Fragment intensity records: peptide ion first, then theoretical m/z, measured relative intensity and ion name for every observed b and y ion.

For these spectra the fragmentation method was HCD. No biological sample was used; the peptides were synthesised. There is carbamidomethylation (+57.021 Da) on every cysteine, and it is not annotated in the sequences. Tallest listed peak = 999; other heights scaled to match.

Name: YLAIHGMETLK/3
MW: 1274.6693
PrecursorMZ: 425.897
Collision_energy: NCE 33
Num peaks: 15
147.113 298 y1
260.197 99 y2
277.155 76 b2
348.192 19 b3
361.245 86 y3
408.208 999 y7(2+)
464.750 135 y8(2+)
490.287 46 y4
500.268 181 y9(2+)
556.810 137 y10(2+)
621.328 57 y5
678.349 491 y6
815.408 331 y7
928.492 42 y8
999.529 14 y9

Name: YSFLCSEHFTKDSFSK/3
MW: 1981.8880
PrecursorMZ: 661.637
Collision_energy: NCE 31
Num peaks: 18
147.113 126 y1
234.145 208 y2
251.103 298 b2
381.213 26 y3
398.171 82 b3
468.245 262 y4
548.775 105 y9(2+)
583.272 45 y5
656.812 230 y11(2+)
711.367 81 y6
736.827 985 y12(2+)
793.369 863 y13(2+)
812.415 155 y7
866.904 982 y14(2+)
910.420 999 y15(2+)
959.483 195 y8
1096.542 138 y9
1312.617 93 y11

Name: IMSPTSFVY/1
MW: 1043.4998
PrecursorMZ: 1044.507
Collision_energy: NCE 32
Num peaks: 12
182.081 71 y1
245.132 880 b2
281.150 553 y2
332.164 995 b3
429.217 97 b4
515.250 78 y4
530.264 245 b5
617.296 226 b6
713.350 999 y6
764.365 414 b7
800.383 260 y7
863.433 148 b8

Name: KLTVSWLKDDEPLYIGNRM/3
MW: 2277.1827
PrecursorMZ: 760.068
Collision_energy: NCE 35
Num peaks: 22
242.186 328 b2
343.234 116 b3
442.302 183 b4
477.224 751 y4
482.258 90 y8(2+)
536.313 81 b9(2+)
590.308 756 y5
715.414 99 b6
725.853 170 y12(2+)
753.371 999 y6
782.395 81 y13(2+)
828.498 94 b7
866.455 505 y7
875.435 78 y14(2+)
918.951 127 y15(2+)
963.508 959 y8
1019.009 88 y17(2+)
1075.551 114 y18(2+)
1092.551 195 y9
1207.578 146 y10
1322.604 196 y11
1450.699 103 y12

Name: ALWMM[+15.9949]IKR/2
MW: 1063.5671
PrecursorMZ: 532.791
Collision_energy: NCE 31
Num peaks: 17
175.119 188 y1
185.128 217 b2
282.170 18 y4(2+)
303.214 74 y2
347.691 66 y5(2+)
371.208 148 b3
416.298 93 y3
440.730 999 y6(2+)
497.272 256 y7(2+)
502.248 32 b4
563.333 262 y4
649.284 26 b5
694.374 533 y5
762.368 12 b6
880.453 565 y6
890.463 3 b7
993.537 10 y7

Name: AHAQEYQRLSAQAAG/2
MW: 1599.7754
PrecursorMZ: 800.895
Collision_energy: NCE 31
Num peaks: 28
147.076 40 y2
209.103 999 b2
218.114 25 y3
280.140 369 b3
346.172 32 y4
408.199 99 b4
492.736 21 b8(2+)
537.242 104 b5
549.278 66 b9(2+)
592.794 103 b10(2+)
628.313 101 b11(2+)
692.342 522 b12(2+)
700.305 42 b6
727.860 558 b13(2+)
763.379 237 b14(2+)
765.376 117 y14(2+)
773.426 66 y8
828.363 40 b7
901.485 75 y9
984.465 46 b8
1064.548 145 y10
1097.549 53 b9
1184.581 46 b10
1193.591 141 y11
1255.618 91 b11
1321.650 232 y12
1383.676 34 b12
1392.687 434 y13

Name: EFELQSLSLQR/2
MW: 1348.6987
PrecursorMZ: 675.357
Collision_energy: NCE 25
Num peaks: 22
175.119 88 y1
277.118 206 b2
303.178 135 y2
406.161 340 b3
416.238 28 y7(2+)
416.262 128 y3
472.780 50 y8(2+)
503.294 607 y4
519.245 86 b4
537.301 27 y9(2+)
610.835 25 y10(2+)
616.378 258 y5
647.304 73 b5
703.410 999 y6
734.336 34 b6
831.468 761 y7
847.420 25 b7
934.452 12 b8
944.552 364 y8
1047.536 7 b9
1073.595 236 y9
1175.594 5 b10

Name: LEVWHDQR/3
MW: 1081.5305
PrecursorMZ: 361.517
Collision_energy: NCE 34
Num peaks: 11
175.119 220 y1
243.134 73 b2
278.135 678 y4(2+)
303.178 999 y2
371.175 163 y5(2+)
418.204 533 y3
420.709 21 y6(2+)
485.230 6 y7(2+)
555.263 836 y4
741.343 352 y5
840.411 5 y6

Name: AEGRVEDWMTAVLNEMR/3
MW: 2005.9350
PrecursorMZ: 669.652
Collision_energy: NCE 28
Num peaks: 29
175.119 911 y1
306.159 145 y2
331.668 30 y5(2+)
379.177 10 b7(2+)
381.202 47 y6(2+)
414.210 9 b4
416.721 8 y7(2+)
435.202 78 y3
467.245 55 y8(2+)
472.217 160 b8(2+)
513.278 9 b5
532.765 10 y9(2+)
537.737 112 b9(2+)
549.245 653 y4
588.261 202 b10(2+)
623.780 132 b11(2+)
642.321 69 b6
662.329 999 y5
673.314 63 b12(2+)
757.348 254 b7
761.397 717 y6
832.435 472 y7
933.482 633 y8
943.427 504 b8
1064.523 53 y9
1074.467 245 b9
1175.515 62 b10
1246.552 129 b11
1345.620 40 b12

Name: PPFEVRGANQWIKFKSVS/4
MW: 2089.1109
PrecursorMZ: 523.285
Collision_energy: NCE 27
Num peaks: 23
106.050 144 y1
195.113 20 b2
205.118 49 y2
284.160 10 y5(2+)
348.208 41 y6(2+)
420.245 21 y4
471.224 136 b4
484.751 31 b9(2+)
497.790 44 y8(2+)
540.639 372 y14(3+)
548.780 296 b10(2+)
567.314 84 y5
600.330 132 b15(3+)
629.341 139 b16(3+)
632.676 102 y16(3+)
641.820 139 b11(2+)
662.363 82 b17(3+)
665.027 999 y17(3+)
682.870 113 y12(2+)
695.409 120 y6
698.362 55 b12(2+)
808.493 47 y7
874.976 20 y15(2+)

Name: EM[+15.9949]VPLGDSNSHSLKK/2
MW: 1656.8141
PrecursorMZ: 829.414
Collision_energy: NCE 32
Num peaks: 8
277.085 547 b2
376.154 211 b3
593.315 98 y11(2+)
641.841 594 y12(2+)
900.490 111 y8
1072.538 392 y10
1185.622 125 y11
1282.675 999 y12

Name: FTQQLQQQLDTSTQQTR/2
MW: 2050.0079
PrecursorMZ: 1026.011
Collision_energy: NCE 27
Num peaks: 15
175.119 234 y1
276.167 225 y2
505.241 497 b4
618.325 610 b5
633.331 404 y5
720.363 352 y6
821.411 424 y7
874.442 204 b7
936.438 848 y8
1002.500 311 b8
1049.522 742 y9
1177.581 715 y10
1305.639 999 y11
1433.698 661 y12
1546.782 430 y13

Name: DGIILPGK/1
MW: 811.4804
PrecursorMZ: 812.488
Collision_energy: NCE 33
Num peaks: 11
147.113 81 y1
173.056 7 b2
204.134 103 y2
286.140 701 b3
301.187 999 y3
399.224 430 b4
414.271 203 y4
512.308 38 b5
527.355 25 y5
609.361 8 b6
697.461 13 y7

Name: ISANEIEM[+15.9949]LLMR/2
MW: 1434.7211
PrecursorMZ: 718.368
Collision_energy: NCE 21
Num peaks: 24
175.119 268 y1
201.123 174 b2
272.160 16 b3
306.159 630 y2
386.203 185 b4
419.243 251 y3
515.246 426 b5
532.328 100 y4
582.791 182 y9(2+)
618.310 599 y10(2+)
628.330 331 b6
661.826 409 y11(2+)
679.363 359 y5
757.373 110 b7
808.406 999 y6
904.408 78 b8
921.490 773 y7
1017.492 172 b9
1050.532 289 y8
1130.576 293 b10
1164.575 297 y9
1235.612 181 y10
1261.617 128 b11
1322.644 110 y11